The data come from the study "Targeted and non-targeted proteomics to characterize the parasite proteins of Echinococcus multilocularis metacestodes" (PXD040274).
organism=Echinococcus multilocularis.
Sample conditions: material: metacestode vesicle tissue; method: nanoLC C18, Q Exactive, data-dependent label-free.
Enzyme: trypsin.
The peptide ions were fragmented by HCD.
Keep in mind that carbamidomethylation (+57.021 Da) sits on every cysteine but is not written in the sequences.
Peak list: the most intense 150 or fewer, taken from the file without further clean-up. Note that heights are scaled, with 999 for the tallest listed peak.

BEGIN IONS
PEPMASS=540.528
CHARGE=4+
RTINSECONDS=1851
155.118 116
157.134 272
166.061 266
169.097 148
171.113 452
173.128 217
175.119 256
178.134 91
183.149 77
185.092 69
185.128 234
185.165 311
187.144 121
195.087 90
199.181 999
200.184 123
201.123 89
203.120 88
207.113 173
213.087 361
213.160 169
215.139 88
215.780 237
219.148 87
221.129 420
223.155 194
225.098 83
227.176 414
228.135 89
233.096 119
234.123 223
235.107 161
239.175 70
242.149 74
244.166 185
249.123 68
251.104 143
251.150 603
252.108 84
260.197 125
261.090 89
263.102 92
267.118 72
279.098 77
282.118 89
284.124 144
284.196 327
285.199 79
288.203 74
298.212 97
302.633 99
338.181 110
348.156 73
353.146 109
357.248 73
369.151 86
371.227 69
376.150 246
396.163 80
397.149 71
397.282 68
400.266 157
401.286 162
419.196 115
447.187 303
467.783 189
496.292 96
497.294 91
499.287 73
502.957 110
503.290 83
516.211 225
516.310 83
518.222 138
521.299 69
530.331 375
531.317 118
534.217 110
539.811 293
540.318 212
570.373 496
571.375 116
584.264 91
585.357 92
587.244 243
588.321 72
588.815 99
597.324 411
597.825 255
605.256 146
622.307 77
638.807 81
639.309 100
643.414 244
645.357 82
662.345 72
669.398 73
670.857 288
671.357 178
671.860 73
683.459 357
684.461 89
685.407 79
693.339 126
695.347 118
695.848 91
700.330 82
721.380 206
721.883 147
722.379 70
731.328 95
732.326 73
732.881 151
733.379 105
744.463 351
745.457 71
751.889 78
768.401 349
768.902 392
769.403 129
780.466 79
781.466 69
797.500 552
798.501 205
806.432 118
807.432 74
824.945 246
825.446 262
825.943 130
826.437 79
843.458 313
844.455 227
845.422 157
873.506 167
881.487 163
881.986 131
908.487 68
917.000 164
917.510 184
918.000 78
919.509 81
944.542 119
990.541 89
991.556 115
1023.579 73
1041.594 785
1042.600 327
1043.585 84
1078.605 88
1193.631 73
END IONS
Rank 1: APDYASITFDSGHNLGIRPK
Est. probability: 99%
Modified residues: none
Calculated monoisotopic mass: 2158.0807 Da
Intensity explained: 28%
Bonds covered: 16 of 19
From protein: Major egg antigen p40 (EmuJ_000236400, A0A087W1D6)
Location: 341-360
Organism: Echinococcus multilocularis
Measured neutral mass: 2158.083 Da
Assignments: 169.097 b2, 244.166 y2, 282.118 int SGH, 284.124 b3, 284.196 int LGI, 285.199 int LGI iso1, 376.150 int PDY, 396.163 int SGHN, 397.149 int DSGH, 400.266 y3, 447.187 b4, 467.783 y8++, 496.292 y9++, 518.222 b5, 534.217 int PDYAS, 570.373 y5, 571.375 y5 iso1, 587.244 b6-H2O, 588.321 y11-H2O++, 588.815 y11-NH3++, 597.324 y11++, 597.825 y11++ iso1, 605.256 b6, 639.309 b18+++, 662.345 y12-NH3++, 670.857 y12++, 671.357 y12++ iso1, 671.860 y12++ iso2, 683.459 y6, 684.461 y6 iso1, 700.330 b7-H2O, 721.380 y13++, 721.883 y13++ iso1, 722.379 y13++ iso2, 780.466 y7-NH3, 781.466 y7-NH3 iso1, 797.500 y7, 798.501 y7 iso1, 1078.605 y10, 1193.631 y11
Likely interfering peptide: ILVALLAAQRHEPTEQQLK/4 at m/z 540.31, with 227.176 b2, 260.197 y2, 397.282 b4, 516.310 y4, 645.357 y5, 843.458 y7